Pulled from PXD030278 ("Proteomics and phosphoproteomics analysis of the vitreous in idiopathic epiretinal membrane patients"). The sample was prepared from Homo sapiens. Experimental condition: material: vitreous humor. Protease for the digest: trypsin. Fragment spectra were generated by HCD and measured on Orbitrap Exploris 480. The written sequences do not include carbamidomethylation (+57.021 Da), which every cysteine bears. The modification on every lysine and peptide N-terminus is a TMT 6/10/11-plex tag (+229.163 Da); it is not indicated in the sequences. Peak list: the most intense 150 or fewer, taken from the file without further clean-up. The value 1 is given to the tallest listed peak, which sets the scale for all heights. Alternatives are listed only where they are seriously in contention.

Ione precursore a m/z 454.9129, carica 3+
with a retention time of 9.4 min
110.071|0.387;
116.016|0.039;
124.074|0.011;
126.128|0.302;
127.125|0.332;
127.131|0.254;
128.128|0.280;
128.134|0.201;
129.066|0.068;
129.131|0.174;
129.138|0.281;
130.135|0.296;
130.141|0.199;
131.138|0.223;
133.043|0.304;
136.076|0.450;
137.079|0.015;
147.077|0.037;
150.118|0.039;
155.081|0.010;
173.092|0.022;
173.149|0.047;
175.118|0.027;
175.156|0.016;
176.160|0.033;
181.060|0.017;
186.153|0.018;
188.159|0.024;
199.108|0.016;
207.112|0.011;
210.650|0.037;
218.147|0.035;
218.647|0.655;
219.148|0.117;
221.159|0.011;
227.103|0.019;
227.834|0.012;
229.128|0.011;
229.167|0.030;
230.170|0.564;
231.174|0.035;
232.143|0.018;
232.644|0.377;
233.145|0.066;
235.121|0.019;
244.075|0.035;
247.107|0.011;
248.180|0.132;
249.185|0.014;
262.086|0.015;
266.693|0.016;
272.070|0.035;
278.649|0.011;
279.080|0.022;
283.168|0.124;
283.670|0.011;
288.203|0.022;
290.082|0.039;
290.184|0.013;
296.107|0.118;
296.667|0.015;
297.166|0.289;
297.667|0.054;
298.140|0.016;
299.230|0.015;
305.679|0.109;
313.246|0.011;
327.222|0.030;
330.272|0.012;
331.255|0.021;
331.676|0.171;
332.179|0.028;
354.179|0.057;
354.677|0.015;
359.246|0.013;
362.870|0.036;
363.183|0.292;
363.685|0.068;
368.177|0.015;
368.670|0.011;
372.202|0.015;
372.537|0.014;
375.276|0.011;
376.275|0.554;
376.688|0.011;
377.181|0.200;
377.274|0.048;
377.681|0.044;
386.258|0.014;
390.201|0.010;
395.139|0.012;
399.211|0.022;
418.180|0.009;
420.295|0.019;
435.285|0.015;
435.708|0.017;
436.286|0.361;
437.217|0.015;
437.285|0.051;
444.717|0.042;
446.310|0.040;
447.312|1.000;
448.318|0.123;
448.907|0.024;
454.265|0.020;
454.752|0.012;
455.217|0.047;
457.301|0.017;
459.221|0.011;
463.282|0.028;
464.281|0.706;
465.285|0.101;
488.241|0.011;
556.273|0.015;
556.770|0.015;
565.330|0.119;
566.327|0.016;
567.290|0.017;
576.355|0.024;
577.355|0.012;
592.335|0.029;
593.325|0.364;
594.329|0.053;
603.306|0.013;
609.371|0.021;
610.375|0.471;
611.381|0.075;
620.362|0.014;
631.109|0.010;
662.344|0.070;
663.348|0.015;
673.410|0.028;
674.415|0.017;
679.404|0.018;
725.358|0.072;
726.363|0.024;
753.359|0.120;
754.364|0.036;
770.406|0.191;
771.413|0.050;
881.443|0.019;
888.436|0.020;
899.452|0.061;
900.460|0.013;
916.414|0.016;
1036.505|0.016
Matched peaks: 376.275 y1 +K, 447.312 y2 +A, 610.375 y3 +Y, 770.406 y4 +C, 899.452 y5 +E, 1036.505 y6 +H, 327.222 b1 +P, 464.281 b2 +H, 232.644 b2^2+, 593.325 b3 +E, 297.166 b3^2+, 753.359 b4 +C, 377.181 b4^2+, 916.414 b5 +Y, 359.246 y1-NH3, 881.443 y5-H2O, 368.177 b4-H2O^2+, 299.230 a1, 436.286 a2, 565.330 a3, 725.358 a4, 448.907 prec-H2O^3+, 262.086 int. EC-CO, 272.070 int. EC-H2O, 290.082 int. EC, 395.139 int. CYA, 110.071 imm H, 133.043 imm C(cam), 136.076 imm Y, 230.170 cleaved tag, 126.128 tag reporter, 127.125 tag reporter, 127.131 tag reporter, 128.128 tag reporter, 128.134 tag reporter, 129.131 tag reporter, 129.138 tag reporter, 130.135 tag reporter, 130.141 tag reporter, 131.138 tag reporter, 137.079 imm Y iso1, 231.174 cleaved tag iso1, 233.145 b2^2+ iso1, 297.667 b3^2+ iso1, 377.681 b4^2+ iso1, 437.285 a2 iso1, 448.318 y2 iso1, 465.285 b2 iso1, 594.329 b3 iso1, 611.381 y3 iso1, 726.363 a4 iso1, 754.364 b4 iso1, 771.413 y4 iso1, 900.460 y5 iso1
Sequence: PHECYAK (very high, 98%)
Calculated monoisotopic mass: 1361.7168 Da; Share of listed intensity explained: 74%; Cleavages seen: 6 of 6; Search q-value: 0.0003; Source protein: Albumin (ALB, P02768); Position in protein: 390-396; Neutral mass: 1361.717 Da; Termini: one end was not made by the enzyme; Residues the ladder does not order: none